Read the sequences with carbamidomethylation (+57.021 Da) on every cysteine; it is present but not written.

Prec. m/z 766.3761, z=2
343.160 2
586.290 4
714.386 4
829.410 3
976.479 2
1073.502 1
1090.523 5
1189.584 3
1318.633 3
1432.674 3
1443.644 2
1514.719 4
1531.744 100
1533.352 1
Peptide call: VNEVNFDKPENAR (secure, 99%)
Precursor mass error: -3.3 ppm
Bonds covered: 8 of 12
Precursor neutral mass: 1530.738 Da
Order not fixed by the main ion series: P9-R13
Fragment annotation:
mz,ion
586.290,y5
714.386,y6
829.410,y7
976.479,y8
1090.523,y9
1189.584,y10
1318.633,y11
1432.674,y12
343.160,b3
1073.502,y9-NH3
1531.744,precursor

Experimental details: The enzyme used for digestion was trypsin. Measurements were performed with timsTOF Pro as the instrument.